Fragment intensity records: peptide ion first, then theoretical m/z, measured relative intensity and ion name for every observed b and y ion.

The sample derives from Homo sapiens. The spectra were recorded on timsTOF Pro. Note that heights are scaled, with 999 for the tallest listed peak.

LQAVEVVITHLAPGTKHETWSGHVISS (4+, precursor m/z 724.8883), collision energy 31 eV
242.150	785	b2
306.166	661	y3
313.187	379	b3
405.234	599	y4
412.255	999	b4
541.298	420	b5
542.293	710	y5
545.816	668	b10++
599.315	62	y6
602.358	758	b11++
620.291	902	y11++
637.877	613	b12++
640.366	847	b6
684.339	379	y12++
686.347	455	y7
739.435	620	b7
765.438	655	b15++
811.900	372	y15++
847.418	799	y16++
872.426	393	y8
903.960	448	y17++
972.490	710	y18++
973.474	593	y9
1023.014	427	y19++
1079.556	310	y20++
1102.516	538	y10
1129.090	641	y21++
1178.624	152	y22++
1239.575	434	y11

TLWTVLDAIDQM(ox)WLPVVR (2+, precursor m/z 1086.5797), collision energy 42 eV
215.139	152	b2
274.187	324	y2
373.256	164	y3
401.218	163	b3
470.309	999	y4
502.266	159	b4
583.393	236	y5
601.334	240	b5
714.419	225	b6
769.472	12	y6
829.445	27	b7
900.483	137	b8
916.507	56	y7
1013.567	99	b9
1044.566	95	y8
1128.594	127	b10
1159.593	168	y9
1256.652	91	b11
1272.677	92	y10
1343.714	13	y11
1403.688	96	b12
1458.741	69	y12
1571.825	44	y13
1702.851	99	b14

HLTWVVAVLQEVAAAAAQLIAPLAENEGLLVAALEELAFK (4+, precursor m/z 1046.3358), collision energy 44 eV
453.763	115	b8++
688.390	999	b12++
723.909	909	b13++
736.388	384	y6
794.946	410	b15++
830.464	897	b16++
906.520	768	b8
920.509	128	y8
991.546	704	y9
1049.575	819	y20++
1203.698	679	y11

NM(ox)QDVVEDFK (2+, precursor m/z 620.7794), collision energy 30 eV
294.181	749	y2
390.144	557	b3
409.208	478	y3
505.171	599	b4
538.251	478	y4
604.240	885	b5
637.319	407	y5
703.308	542	b6
736.388	999	y6
832.351	314	b7
851.415	628	y7
947.378	407	b8
979.473	335	y8
1126.509	714	y9

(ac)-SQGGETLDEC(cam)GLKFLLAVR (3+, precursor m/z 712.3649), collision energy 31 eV
345.224	700	y3
458.309	450	y4
571.393	649	y5
602.242	491	b6
715.326	92	b7
718.461	92	y6
782.851	999	b14++
839.393	949	b15++
895.935	666	b16++

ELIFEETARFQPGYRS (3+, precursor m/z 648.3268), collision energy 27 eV
243.134	445	b2
356.218	366	b3
505.762	664	y8++
541.281	732	y9++
579.289	136	y5
591.804	549	y10++
656.326	497	y11++
720.847	481	y12++
731.372	403	b12++
759.883	690	b13++
794.381	999	y13++
850.923	439	y14++
919.465	701	b15++